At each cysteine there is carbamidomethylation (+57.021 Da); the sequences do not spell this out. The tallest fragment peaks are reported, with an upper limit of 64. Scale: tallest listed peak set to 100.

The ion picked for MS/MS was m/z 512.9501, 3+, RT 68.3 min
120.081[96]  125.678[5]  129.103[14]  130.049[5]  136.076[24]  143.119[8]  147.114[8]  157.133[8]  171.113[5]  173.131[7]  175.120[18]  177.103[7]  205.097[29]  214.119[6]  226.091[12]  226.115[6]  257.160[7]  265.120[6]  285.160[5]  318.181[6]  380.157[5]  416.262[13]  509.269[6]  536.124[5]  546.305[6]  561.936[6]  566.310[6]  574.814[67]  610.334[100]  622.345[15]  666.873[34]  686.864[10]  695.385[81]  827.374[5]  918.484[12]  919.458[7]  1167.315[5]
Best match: FGLAGGVFTRDIQR
Confidence: confident
Mods: none; Formula: C69H109N21O19; Error: +4.9 ppm; Explained intensity: 76%; Bonds covered: 7 of 13; Observed mass: 1535.828 Da; Order not shown by the fragments: G6-D11, I12-Q13
Fragment assignments:
m/z 120.08: imm F
m/z 143.12: internal GL-CO
m/z 171.11: internal GL
m/z 175.12: y1
m/z 177.10: a2
m/z 205.10: b2
m/z 214.12: internal GGV
m/z 318.18: b3
m/z 416.26: y3
m/z 546.31: y9++
m/z 566.31: y10-NH3++
m/z 574.81: y10++
m/z 610.33: y11++
m/z 666.87: y12++
m/z 686.86: y13-NH3++
m/z 695.39: y13++
m/z 918.48: y7-NH3

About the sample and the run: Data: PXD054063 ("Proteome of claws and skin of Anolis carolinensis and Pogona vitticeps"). Species in the dataset: Anolis carolinensis and Pogona vitticeps. Sample conditions: material: back skin. The sample was digested using trypsin. Instrument: Orbitrap Exploris 480; fragmentation: HCD.